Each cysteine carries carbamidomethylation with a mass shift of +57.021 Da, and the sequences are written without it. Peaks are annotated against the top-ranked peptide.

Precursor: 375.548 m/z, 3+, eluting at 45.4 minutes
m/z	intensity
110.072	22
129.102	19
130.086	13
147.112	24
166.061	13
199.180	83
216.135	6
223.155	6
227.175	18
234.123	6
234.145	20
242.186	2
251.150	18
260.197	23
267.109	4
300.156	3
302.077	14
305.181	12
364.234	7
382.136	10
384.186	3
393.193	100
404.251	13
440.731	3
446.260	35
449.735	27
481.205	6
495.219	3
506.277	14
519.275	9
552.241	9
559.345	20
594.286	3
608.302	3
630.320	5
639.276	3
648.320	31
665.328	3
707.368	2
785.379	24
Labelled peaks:
  147.112 y(1)
  234.145 y(2)
  305.181 y(3)
  404.251 y(4)
  519.275 y(5)
  648.320 y(6)
  785.379 y(7)
  393.193 y(7)++
  449.735 y(8)++
  506.277 y(9)++
  227.175 b(2)
  129.102 y(1)-H2O
  130.086 y(1)-NH3
  216.135 y(2)-H2O
  384.186 y(7)-H2O++
  440.731 y(8)-H2O++
  199.180 a(2)
  223.155 int. IH-CO
  251.150 int. IH
  267.109 int. HE
  364.234 int. LIH
  382.136 int. HED
  481.205 int. HEDV
  495.219 int. IHED
  110.072 imm H
Leading candidate: LLIHEDVASK, probability 0.99
Molecular formula: C50H85N13O16
Matched intensity: 77%
Source protein: Gamma-glutamyl phosphate reductase (proA, A0A3S6QM17)
Residues: 260-269
Species: Liquorilactobacillus hordei

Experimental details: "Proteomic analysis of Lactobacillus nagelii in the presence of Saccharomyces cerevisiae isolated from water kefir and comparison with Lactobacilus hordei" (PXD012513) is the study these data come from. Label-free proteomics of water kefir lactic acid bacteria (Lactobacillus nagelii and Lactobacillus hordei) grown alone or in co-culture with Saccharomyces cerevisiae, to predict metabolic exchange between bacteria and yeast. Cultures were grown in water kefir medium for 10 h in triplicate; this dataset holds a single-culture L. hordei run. Sample conditions: organism: Liquorilactobacillus hordei; strain: TMW 1.1822; material: whole culture cells; treatment: none (single culture); time: 10 hour; medium: water kefir medium. Cleavage enzyme: trypsin. The instrument in this experiment was Q Exactive HF; ions were fragmented by HCD.